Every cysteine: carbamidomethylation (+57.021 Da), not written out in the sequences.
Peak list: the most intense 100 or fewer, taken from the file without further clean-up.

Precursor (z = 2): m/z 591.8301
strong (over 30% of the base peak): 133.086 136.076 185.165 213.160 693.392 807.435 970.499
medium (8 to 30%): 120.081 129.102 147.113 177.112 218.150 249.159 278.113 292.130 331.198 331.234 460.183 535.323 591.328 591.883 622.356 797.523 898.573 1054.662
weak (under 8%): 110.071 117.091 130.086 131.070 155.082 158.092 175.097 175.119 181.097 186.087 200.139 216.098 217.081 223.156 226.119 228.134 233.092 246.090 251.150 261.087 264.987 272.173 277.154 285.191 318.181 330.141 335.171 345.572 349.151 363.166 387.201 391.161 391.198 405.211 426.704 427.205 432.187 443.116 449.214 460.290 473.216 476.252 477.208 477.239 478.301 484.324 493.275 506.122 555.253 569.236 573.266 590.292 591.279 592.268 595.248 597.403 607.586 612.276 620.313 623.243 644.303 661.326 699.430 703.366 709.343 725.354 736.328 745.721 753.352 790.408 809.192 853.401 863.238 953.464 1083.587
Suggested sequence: VLYNASGFLAK, probability 99%
PTMs: none
Error: +1.0 ppm
Matched intensity: 57%
Order not fixed by the main ion series: none
Annotation:
147.113 → y1
218.150 → y2
331.234 → y3
478.301 → y4
535.323 → y5
622.356 → y6
693.392 → y7
807.435 → y8
970.499 → y9
1083.587 → y10
213.160 → b2
129.102 → y1-H2O
130.086 → y1-NH3
200.139 → y2-H2O
460.290 → y4-H2O
790.408 → y8-NH3
953.464 → y9-NH3
477.239 → y9-NH3²⁺
185.165 → a2
158.092 → int(NA-CO)
186.087 → int(NA)
216.098 → int(ASG)
249.159 → int(LY-CO)
277.154 → int(LY)
278.113 → int(YN)
292.130 → int(SGF)
318.181 → int(GFL)
330.141 → int(NASG)
349.151 → int(YNA)
363.166 → int(ASGF)
391.198 → int(LYN)
405.211 → int(SGFL)
120.081 → F immonium
136.076 → Y immonium

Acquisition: The sample is from Homo sapiens. Conditions of this sample: clinical group: histologically normal; time: adult; material: retina; extract: basic reversed-phase peptide fractionation; method: basic reversed-phase fractionation, LTQ Orbitrap Elite; fraction: 03. Proteins were digested with trypsin. MS/MS fragmentation: HCD.